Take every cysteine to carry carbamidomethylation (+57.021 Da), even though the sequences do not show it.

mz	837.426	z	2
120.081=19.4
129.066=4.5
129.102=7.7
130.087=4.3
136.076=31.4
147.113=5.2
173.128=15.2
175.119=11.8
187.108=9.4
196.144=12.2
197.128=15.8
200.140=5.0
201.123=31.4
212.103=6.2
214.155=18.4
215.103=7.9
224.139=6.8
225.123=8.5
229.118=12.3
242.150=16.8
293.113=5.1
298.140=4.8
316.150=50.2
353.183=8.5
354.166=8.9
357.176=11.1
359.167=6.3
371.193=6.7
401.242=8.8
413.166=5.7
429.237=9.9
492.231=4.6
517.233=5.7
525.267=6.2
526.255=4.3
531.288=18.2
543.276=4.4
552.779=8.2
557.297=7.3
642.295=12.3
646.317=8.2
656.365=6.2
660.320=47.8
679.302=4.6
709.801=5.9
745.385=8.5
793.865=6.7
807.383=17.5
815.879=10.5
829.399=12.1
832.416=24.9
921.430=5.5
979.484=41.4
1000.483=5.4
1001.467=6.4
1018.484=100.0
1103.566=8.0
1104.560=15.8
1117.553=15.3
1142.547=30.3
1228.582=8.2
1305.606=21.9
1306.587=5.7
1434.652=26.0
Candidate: SLDIQVPNFPADETK
Confidence in the match: high
Mods: none
Elemental formula: C74H116N18O26
Monoisotopic mass: 1672.8308 Da
Matched intensity: 52%
Bonds covered: 10 of 14
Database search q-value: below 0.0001
Protein match: Glutamine--tRNA ligase (QARS1, P47897)
Location: 587-601
Order taken from the database: S1-L2, P10-A11, D12-T14
Fragment annotation: 147.113 y1, 492.231 y4, 660.320 y6, 807.383 y7, 921.430 y8, 1018.484 y9, 1117.553 y10, 201.123 b2, 316.150 b3, 429.237 b4, 557.297 b5, 656.365 b6, 129.102 y1-H2O, 130.087 y1-NH3, 1000.483 y9-H2O, 1001.467 y9-NH3, 1228.582 y11-NH3, 298.140 b3-H2O, 173.128 a2, 401.242 a4, 197.128 VP internal, 212.103 PN internal, 214.155 IQ-CO internal, 229.118 LD internal, 242.150 IQ internal, 357.176 DIQ internal, 413.166 PADE internal, 120.081 Imm-F

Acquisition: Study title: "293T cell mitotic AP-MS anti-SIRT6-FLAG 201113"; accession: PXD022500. The sample under study is from Homo sapiens. The sample: strain: HEK293T; material: cells; treatment: paclitaxel (mitotic arrest); time: mitosis; medium: DMEM with 10% fetal bovine serum; extract: anti-FLAG immunoprecipitation, in-gel digest. Digestion protease: trypsin. These are HCD spectra acquired on Q Exactive HF.